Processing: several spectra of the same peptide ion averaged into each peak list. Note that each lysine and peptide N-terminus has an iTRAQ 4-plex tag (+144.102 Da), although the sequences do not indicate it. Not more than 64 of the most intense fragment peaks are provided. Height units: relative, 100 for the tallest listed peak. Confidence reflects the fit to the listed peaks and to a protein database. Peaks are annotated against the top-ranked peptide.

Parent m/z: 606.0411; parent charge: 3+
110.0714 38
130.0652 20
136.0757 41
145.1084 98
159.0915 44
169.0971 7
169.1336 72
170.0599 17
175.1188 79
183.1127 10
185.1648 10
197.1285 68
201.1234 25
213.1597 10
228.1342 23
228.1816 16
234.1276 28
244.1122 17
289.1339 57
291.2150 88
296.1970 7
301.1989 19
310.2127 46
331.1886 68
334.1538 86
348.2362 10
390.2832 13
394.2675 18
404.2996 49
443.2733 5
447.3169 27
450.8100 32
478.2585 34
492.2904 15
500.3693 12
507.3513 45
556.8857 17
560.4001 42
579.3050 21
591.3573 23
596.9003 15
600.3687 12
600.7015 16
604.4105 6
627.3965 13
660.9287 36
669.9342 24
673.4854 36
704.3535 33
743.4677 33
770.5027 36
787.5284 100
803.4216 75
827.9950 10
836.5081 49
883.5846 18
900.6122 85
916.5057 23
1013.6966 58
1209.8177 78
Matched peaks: 175.1188 -> y1, 447.3169 -> y2, 560.4001 -> y3, 673.4854 -> y4, 787.5284 -> y5, 394.2675 -> y5++, 900.6122 -> y6, 450.8100 -> y6++, 1013.6966 -> y7, 507.3513 -> y7++, 556.8857 -> y8++, 1209.8177 -> y9, 669.9342 -> y10++, 743.4677 -> y11++, 331.1886 -> b1, 478.2585 -> b2, 704.3535 -> b4, 803.4216 -> b5, 916.5057 -> b6, 770.5027 -> y5-NH3, 883.5846 -> y6-NH3, 596.9003 -> y9-NH3++, 660.9287 -> y10-H2O++, 579.3050 -> a3, 600.3687 -> p-NH3+++, 169.1336 -> int(PV-CO), 185.1648 -> int(VL-CO), 197.1285 -> int(PV), 213.1597 -> int(VL), 228.1342 -> int(LN), 310.2127 -> int(PVL), 159.0915 -> imm. W, 145.1084 -> intact tag, 600.7015 -> p-NH3+++ isotope
Possible sequences:
* WFEPVLLNLLKR (confidence 99%)
PTMs: only the fixed ones
Elemental formula: C83[13C]6H142N20[15N]2O18
Monoisotopic mass: 1815.1014 Da
Bonds covered: 11 of 11
Residues whose order the peaks leave open: none

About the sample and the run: Sample from Plasmodium falciparum. Fragmentation was done with HCD.